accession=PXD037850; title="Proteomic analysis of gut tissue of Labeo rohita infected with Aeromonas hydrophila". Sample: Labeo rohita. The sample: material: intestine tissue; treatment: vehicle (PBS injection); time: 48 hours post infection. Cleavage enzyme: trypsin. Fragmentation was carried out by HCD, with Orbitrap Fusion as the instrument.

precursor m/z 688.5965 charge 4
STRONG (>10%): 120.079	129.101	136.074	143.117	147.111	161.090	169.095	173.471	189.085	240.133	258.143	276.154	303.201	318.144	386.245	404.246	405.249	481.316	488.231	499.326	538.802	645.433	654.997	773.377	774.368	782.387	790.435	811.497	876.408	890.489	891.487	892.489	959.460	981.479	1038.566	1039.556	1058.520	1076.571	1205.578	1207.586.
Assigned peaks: 147.111 -> y1, 276.154 -> y2, 488.231 -> y4, 959.460 -> y8, 1058.520 -> y9, 1205.578 -> y10, 782.387 -> y14²⁺, 129.101 -> y1-H2O, 258.143 -> y2-H2O, 240.133 -> b2-NH3, 120.079 -> b2-H2O²⁺, 773.377 -> b6-H2O, 774.368 -> b6-NH3, 136.074 -> imm(Y)
Assignment: QKEEYLPATQGLGMFVEVKDPDEK (90%)
Elemental formula: C122H191N29O41S
Calculated mass: 2750.3473 Da
Precursor error: +3.5 ppm
Explained intensity: 40%
Backbone bonds with an ion: 7 of 23
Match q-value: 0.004
Source protein: Transmembrane emp24 domain-containing 9-like protein (ROHU_014462, A0A498NTD8)
Residues: 81-104
Species: Labeo rohita
Precursor neutral mass: 2750.357 Da